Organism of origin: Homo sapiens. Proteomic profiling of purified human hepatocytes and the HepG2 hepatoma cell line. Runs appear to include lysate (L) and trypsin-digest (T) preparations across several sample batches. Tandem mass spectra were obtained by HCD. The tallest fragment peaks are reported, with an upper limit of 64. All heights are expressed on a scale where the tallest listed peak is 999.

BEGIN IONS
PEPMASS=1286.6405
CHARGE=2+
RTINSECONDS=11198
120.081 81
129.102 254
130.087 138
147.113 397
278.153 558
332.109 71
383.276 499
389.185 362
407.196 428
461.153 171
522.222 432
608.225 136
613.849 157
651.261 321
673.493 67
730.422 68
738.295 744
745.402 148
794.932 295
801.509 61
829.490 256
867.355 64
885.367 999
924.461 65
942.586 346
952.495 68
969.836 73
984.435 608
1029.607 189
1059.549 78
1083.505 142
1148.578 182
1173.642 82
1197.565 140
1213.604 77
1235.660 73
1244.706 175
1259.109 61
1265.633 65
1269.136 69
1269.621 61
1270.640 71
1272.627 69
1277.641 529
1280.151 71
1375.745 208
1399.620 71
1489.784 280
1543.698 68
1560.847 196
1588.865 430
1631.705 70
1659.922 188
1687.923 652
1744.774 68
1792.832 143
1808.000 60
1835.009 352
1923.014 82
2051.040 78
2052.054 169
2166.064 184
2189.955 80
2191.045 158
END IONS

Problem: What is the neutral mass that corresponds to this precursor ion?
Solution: (m/z − 1.00728) × 2 = 2571.266 Da.

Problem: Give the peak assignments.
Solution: 120.081 (imm. F); 129.102 (y1-18); 130.087 (y1-17); 147.113 (y1); 278.153 (y2); 332.109 (internal SED); 383.276 (b3); 389.185 (y3-18); 407.196 (y3); 461.153 (internal SEDE); 522.222 (y4); 613.849 (b12-18^2); 651.261 (y5); 730.422 (b6); 738.295 (y6); 745.402 (b14^2); 794.932 (b15^2); 829.490 (b7); 867.355 (y7-18); 885.367 (y7); 942.586 (b8); 952.495 (b18-18^2); 984.435 (y8); 1029.607 (b9); 1083.505 (y9); 1173.642 (b11); 1197.565 (y10); 1213.604 (b22^2); 1244.706 (b12); 1277.641 (precursor-18^2); 1375.745 (b13); 1399.620 (y12); 1489.784 (b14); 1543.698 (y14); 1560.847 (a15); 1588.865 (b15); 1659.922 (a16); 1687.923 (b16); 1835.009 (b17); 2051.040 (b19); 2052.054 (b19 M+1); 2166.064 (b20)

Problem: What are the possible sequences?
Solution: {"LLRPSYVLSGSAMNVVFSEDEMK": "confident, 99%"}

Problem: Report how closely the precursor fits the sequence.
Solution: -1.9 ppm, based on a calculated m/z of 1286.6429.